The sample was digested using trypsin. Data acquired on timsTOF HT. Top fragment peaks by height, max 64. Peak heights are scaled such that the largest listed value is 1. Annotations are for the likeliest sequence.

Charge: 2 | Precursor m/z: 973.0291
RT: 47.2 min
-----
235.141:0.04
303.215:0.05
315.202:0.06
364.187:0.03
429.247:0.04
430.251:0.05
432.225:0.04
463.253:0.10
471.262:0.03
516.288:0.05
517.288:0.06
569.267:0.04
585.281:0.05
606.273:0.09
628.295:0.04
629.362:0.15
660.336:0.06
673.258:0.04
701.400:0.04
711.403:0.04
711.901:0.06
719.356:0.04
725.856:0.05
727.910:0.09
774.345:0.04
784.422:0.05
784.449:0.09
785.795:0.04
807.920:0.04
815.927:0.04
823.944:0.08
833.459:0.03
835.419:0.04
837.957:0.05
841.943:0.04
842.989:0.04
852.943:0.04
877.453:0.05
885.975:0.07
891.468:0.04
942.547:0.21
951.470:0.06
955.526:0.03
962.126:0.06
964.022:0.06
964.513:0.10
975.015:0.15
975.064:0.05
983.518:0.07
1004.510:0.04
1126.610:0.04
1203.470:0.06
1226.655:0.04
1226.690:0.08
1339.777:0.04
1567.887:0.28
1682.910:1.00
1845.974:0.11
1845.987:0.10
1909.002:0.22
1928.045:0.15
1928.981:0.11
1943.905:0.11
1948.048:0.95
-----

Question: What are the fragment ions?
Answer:
315.202  y3
429.247  y4
629.362  y6
942.547  y9
1226.690  y12
1339.777  y13
727.910  y14(2+)
1567.887  y15
784.449  y15(2+)
1682.910  y16
841.943  y16(2+)
1845.974  y17
606.273  b5
719.356  b6
815.927  b15(2+)
463.253  y9-NH3(2+)
833.459  y16-NH3(2+)
891.468  b17-NH3(2+)
235.141  a2
964.022  parent-H2O(2+)
964.513  parent-NH3(2+)

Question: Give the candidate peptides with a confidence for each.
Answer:
1) VYN(deam)LDINGLKNALSNAPK (0.98)

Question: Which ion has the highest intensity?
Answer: The peak at m/z 1682.910 is the ion y16, which here means the last 16 residues (NLDINGLKNALSNAPK), charge 1+.

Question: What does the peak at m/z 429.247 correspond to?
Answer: The identity of the m/z 429.247 peak is y4: the last 4 residues (NAPK), charge 1+.